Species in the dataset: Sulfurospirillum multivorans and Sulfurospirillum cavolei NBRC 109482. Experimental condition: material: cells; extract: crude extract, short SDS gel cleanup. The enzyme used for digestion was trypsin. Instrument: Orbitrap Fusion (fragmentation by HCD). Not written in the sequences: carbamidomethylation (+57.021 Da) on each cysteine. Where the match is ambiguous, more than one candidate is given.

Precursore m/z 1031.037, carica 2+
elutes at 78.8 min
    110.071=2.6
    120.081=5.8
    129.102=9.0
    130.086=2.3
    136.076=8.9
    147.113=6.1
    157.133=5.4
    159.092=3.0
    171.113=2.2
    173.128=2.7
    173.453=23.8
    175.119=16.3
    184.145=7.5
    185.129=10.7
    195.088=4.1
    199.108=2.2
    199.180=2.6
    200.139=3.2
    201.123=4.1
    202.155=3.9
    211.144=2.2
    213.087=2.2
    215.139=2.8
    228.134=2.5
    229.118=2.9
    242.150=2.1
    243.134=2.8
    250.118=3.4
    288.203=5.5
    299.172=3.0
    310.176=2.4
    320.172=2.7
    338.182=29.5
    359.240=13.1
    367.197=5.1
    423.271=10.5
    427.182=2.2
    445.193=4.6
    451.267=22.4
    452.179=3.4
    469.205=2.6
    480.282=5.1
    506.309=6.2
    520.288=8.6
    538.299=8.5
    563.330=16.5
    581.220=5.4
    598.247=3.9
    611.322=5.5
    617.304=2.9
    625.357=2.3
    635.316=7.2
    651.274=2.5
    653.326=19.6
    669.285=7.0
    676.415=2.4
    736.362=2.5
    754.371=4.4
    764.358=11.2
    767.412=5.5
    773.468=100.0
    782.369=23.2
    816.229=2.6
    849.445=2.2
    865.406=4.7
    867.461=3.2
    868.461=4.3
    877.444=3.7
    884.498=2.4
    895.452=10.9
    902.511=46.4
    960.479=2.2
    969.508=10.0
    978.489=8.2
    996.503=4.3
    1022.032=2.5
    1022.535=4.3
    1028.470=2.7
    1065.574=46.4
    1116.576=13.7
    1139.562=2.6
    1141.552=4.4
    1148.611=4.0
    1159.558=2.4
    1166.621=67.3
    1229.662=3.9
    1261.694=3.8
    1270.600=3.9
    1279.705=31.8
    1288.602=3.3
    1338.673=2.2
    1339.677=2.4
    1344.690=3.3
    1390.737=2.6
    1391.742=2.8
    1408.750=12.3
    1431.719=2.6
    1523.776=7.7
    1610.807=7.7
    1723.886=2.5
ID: LAH[Oxidation]LSDELTYEPLGFAIR
Confidence in the match: 70%
Matched peaks: 773.468 -> y7, 1166.621 -> y10, 902.511 -> y8, 1065.574 -> y9, 1279.705 -> y11, 338.182 -> b3, 782.369 -> b7, 451.267 -> b4, 653.326 -> b6, 563.330 -> y5, 175.119 -> y1, 359.240 -> y3, 1408.750 -> y12, 764.358 -> b7-H2O, 895.452 -> b8, 185.129 -> b2, 423.271 -> a4, 136.076 -> imm(Y), 520.288 -> b5-H2O, 538.299 -> b5, 978.489 -> b9-H2O, 1523.776 -> y13, 1610.807 -> y14, 635.316 -> b6-H2O, 506.309 -> y4, 120.081 -> imm(F), 288.203 -> y2, 157.133 -> a2, 445.193 -> internal LSDE, 754.371 -> a7, 1141.552 -> b10-H2O, 1022.535 -> parent-H2O^2 M+1, 996.503 -> b9, 201.123 -> internal LS, 1148.611 -> y10-H2O, 1270.600 -> b11-H2O, 1261.694 -> y11-H2O, 877.444 -> b8-H2O, 1288.602 -> b11, 867.461 -> a8, 1391.742 -> y12-H2O M+1, 243.134 -> internal EL, 215.139 -> internal LT, 173.128 -> internal LS-CO, 320.172 -> b3-H2O, 110.071 -> imm(H), 1390.737 -> y12-H2O, 469.205 -> internal H[Oxidation]LSD, 1022.032 -> parent-H2O^2, 1723.886 -> y15, 676.415 -> y6, 884.498 -> y8-H2O, 1159.558 -> b10, 171.113 -> internal LG, 211.144 -> internal PL